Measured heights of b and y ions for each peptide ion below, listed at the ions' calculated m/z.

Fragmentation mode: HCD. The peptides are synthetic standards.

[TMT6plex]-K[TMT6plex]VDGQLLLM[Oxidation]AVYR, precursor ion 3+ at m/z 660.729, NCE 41
175.119(0.38) [y1] 294.218(0.13) [b1^2] 338.182(0.07) [y2] 343.752(0.07) [b2^2] 401.265(0.89) [b3^2]
429.776(0.14) [b4^2] 437.251(0.05) [y3] 493.805(1.00) [b5^2] 508.288(0.18) [y4] 550.347(0.99) [b6^2]
587.428(0.06) [b1] 606.889(0.74) [b7^2] 655.323(0.01) [y5] 663.431(0.31) [b8^2] 686.497(0.02) [b2]
736.949(0.04) [b9^2] 768.407(0.03) [y6] 801.523(0.08) [b3] 858.545(0.04) [b4] 986.604(0.14) [b5]
1099.688(0.08) [b6] 1212.772(0.04) [b7]

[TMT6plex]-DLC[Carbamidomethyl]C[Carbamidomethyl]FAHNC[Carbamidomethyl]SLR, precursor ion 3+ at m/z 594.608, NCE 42
175.119(0.79) [y1] 288.203(0.12) [y2] 345.197(0.75) [b1] 375.235(0.13) [y3] 393.687(0.23) [y6^2]
458.281(0.77) [b2] 535.266(0.36) [y4] 618.312(1.00) [b3] 624.279(0.09) [b8^2] 649.309(0.97) [y5]
704.294(0.06) [b9^2] 778.343(0.71) [b4] 786.368(0.61) [y6] 857.405(0.29) [y7] 925.411(0.30) [b5]
996.448(0.18) [b6] 1004.473(0.07) [y8] 1164.504(0.04) [y9]

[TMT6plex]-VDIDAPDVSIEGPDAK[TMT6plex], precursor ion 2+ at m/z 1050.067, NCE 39
329.239(0.22) [b1] 376.276(0.26) [y1] 444.266(0.91) [b2] 447.313(0.80) [y2] 557.350(0.13) [b3]
562.340(0.02) [y3] 659.393(0.17) [y4] 672.377(1.00) [b4] 716.414(0.41) [y5] 743.414(0.27) [b5]
828.438(0.02) [y14^2] 840.466(0.02) [b6] 845.457(0.13) [y6] 955.493(0.18) [b7] 958.541(0.03) [y7]
1045.573(0.06) [y8] 1054.562(0.04) [b8] 1141.594(0.05) [b9] 1144.641(0.04) [y9] 1254.678(0.01) [b10]
1356.721(0.04) [y11] 1383.720(0.01) [b11] 1427.758(0.02) [y12]